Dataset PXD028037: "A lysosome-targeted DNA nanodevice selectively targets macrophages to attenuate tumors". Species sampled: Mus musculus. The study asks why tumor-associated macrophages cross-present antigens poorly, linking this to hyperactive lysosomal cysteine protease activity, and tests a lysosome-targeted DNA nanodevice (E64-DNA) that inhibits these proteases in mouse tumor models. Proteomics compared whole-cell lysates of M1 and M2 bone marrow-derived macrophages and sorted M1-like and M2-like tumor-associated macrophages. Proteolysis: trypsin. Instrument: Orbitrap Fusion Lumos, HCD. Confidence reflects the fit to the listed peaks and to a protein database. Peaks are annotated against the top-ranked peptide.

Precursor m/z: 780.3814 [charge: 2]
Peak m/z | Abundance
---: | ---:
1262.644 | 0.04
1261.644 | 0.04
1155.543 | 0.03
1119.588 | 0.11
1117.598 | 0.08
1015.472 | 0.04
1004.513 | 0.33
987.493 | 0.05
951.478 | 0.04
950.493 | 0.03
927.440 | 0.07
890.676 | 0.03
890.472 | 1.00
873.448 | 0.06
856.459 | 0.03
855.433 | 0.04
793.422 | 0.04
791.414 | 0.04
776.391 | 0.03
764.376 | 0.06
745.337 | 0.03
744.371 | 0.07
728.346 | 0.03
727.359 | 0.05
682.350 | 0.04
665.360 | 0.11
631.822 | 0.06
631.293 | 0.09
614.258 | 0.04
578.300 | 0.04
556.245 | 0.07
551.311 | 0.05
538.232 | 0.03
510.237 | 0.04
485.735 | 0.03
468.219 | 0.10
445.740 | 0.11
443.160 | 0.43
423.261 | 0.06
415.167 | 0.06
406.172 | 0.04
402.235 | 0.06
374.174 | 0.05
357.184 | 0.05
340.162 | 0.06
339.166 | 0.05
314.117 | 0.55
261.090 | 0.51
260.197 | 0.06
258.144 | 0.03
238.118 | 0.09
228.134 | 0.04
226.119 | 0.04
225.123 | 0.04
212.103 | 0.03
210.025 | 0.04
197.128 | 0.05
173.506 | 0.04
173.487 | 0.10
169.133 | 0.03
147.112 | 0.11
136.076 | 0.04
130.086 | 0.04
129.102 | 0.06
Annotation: 147.112 y1 +K; 260.197 y2 +L; 423.261 y3 +Y; 665.360 y5 +NQ; 793.422 y6 +Q; 890.472 y7 +P; 445.740 y7++; 1004.513 y8 +N; 1117.598 y9 +L; 314.117 b3 +[-17.0265]-QAM; 443.160 b4 +E; 556.245 b5 +L; 129.102 y1-H2O; 130.086 y1-NH3; 776.391 y6-NH3; 873.448 y7-NH3; 987.493 y8-NH3; 538.232 b5-H2O; 415.167 a4; 212.103 int NP; 226.119 int PQ; 228.134 int LN; 261.090 int ME; 340.162 int NPQ; 374.174 int MEL; 406.172 int NQY; 468.219 int PQNQ; 744.371 int PQNQYL; 136.076 immonium Y
Proposed sequence: [-17.0265]-QAMELNPQNQYLK
Est. probability: 0.99
Competing matches: none
PTMs: cyclisation to pyroglutamate on the N-terminus; Molecular formula: C68H106N18O22S; Precursor error: +2.1 ppm; Intensity explained: 71%; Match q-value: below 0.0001; Organism: Mus musculus; Order not shown by the fragments: Q1-M3, N9-Q10